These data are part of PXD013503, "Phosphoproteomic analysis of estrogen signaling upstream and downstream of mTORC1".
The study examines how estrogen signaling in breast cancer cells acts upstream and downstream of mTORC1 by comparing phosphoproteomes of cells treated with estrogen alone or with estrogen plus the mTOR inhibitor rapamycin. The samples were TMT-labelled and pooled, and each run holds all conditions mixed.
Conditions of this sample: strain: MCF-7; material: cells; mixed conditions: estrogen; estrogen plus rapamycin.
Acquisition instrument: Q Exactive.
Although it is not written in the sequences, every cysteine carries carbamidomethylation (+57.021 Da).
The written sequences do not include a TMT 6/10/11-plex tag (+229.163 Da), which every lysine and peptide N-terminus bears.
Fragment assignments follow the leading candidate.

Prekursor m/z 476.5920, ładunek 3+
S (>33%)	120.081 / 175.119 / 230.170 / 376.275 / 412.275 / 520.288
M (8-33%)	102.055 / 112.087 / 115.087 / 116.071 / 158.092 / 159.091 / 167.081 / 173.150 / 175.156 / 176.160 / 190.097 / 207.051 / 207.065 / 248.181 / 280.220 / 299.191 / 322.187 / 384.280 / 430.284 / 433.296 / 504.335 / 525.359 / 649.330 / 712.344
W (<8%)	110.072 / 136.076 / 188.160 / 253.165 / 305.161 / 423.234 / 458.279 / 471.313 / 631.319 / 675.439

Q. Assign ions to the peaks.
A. 175.119 = y1 +R | 322.187 = y2 +F | 423.234 = y3 +T | 520.288 = y4 +P | 649.330 = y5 +E | 158.092 = y1-17 | 305.161 = y2-17 | 631.319 = y5-18 | 412.275 = b2-98 | 525.359 = b3-98 | 102.055 = Imm-E | 112.087 = Imm-R-17 | 120.081 = Imm-F | 230.170 = tag ion

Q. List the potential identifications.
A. {"S[Phospho]ILREPTFR": 0.99}

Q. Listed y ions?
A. y1, y2, y3, y4 and y5.

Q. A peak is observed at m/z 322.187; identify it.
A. Ion: y2. m/z: 322.187. Corresponds to the last 2 residues (FR), charge 1+.